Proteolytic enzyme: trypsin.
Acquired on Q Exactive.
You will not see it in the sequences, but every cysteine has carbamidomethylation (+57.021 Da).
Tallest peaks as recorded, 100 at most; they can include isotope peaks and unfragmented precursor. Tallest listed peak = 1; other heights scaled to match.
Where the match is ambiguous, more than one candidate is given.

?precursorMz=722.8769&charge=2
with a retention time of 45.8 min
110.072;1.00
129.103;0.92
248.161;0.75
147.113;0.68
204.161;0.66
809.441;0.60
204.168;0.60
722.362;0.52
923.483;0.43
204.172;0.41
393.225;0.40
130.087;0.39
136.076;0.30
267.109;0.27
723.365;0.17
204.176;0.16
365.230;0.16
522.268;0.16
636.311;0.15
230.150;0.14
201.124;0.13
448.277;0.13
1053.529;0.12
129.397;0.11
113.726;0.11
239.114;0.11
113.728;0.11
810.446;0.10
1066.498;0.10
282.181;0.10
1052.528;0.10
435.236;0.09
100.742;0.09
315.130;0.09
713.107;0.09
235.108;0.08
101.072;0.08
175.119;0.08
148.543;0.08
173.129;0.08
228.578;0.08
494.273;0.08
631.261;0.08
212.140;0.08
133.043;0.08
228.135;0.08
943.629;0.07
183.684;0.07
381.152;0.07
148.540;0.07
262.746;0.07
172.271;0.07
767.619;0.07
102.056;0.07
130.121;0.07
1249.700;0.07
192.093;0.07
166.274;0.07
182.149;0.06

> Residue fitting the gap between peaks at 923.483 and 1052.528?
They sit 129.045 apart, and that matches glutamate (E) (residue mass 129.043).

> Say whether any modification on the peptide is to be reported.
No reportable modification.

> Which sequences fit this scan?
VGVHENPYTSLTK, secure, 99%

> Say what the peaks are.
102.056,imm E
110.072,imm H
129.103,a2
130.087,y1-NH3
136.076,imm Y
147.113,y1
173.129,internal SL-CO
201.124,internal SL
230.150,y2-H2O
239.114,internal HE-CO
248.161,y2
267.109,internal HE
365.230,a4
381.152,internal HEN
393.225,b4
448.277,y4
494.273,a5
522.268,b5
636.311,b6
809.441,y7
810.446,y7 M+1
923.483,y8
1052.528,y9
1053.529,y9 M+1
1066.498,b10-H2O

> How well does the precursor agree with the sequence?
Calc. m/z 722.8752, error +2.4 ppm.

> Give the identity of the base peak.
That peak, m/z 110.072, is imm H: the immonium ion of histidine.

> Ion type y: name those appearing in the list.
y1, y2, y4, y7, y8 and y9.